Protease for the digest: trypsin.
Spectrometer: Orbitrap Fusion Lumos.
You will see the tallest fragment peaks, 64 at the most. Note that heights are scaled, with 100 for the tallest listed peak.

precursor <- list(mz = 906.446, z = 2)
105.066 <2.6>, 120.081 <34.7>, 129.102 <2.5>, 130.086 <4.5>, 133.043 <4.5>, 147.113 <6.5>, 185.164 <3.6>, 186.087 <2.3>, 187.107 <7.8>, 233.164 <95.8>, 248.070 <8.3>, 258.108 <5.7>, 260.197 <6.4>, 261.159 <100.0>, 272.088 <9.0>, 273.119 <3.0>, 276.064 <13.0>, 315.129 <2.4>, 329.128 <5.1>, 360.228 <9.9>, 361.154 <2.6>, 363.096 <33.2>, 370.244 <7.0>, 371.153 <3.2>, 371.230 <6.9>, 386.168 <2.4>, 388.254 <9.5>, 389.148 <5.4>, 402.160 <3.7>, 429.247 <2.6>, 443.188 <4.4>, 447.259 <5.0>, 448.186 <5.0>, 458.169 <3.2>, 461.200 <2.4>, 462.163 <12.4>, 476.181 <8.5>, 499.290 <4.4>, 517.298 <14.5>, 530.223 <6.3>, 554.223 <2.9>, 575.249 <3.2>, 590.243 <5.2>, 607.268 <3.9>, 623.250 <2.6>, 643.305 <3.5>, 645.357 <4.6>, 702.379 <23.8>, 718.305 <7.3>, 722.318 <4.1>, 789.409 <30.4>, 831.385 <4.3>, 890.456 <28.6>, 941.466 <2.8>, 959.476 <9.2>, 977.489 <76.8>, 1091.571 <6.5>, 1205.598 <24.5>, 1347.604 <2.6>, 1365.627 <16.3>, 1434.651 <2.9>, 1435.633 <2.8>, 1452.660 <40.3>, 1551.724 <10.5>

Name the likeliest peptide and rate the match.
FLVSC(+57.02)DISTSGQEQIK - 0.99

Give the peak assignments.
  261.159 b2
  233.164 a2
  977.489 y9
  1452.660 y13
  120.081 imm(F)
  363.096 int(SC(+57.02)D)
  789.409 y7
  890.456 y8
  1205.598 y11
  702.379 y6
  1365.627 y12
  517.298 y4
  276.064 int(C(+57.02)D)
  462.163 int(VSC(+57.02)D)
  1551.724 y14
  360.228 b3
  388.254 y3
  959.476 y9-H2O
  476.181 int(SC(+57.02)DI)
  248.070 int(SC(+57.02))
  187.107 int(VS)
  370.244 y3-H2O
  371.230 y3-NH3
  147.113 y1
  260.197 y2
  258.108 int(QE)
  389.148 int(C(+57.02)DI)
  447.259 b4
  645.357 y5
  130.086 y1-NH3
  133.043 imm(C(cam))
  443.188 int(GQEQ)
  499.290 y4-H2O
  722.318 b6
  402.160 int(SGQE)
  273.119 int(SGQ)
  1434.651 y13-H2O
  1435.633 y13-NH3
  429.247 b4-H2O
  129.102 y1-H2O
  386.168 int(QEQ)
  315.129 int(GQE)
  186.087 int(GQ)

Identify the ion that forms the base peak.
m/z 261.159 = b2; the first 2 residues (FL), charge 1+.

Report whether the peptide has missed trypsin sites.
No missed sites.

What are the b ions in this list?
b2, b3, b4 and b6.

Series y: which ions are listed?
y1, y2, y3, y4, y5, y6, y7, y8, y9, y11, y12, y13 and y14.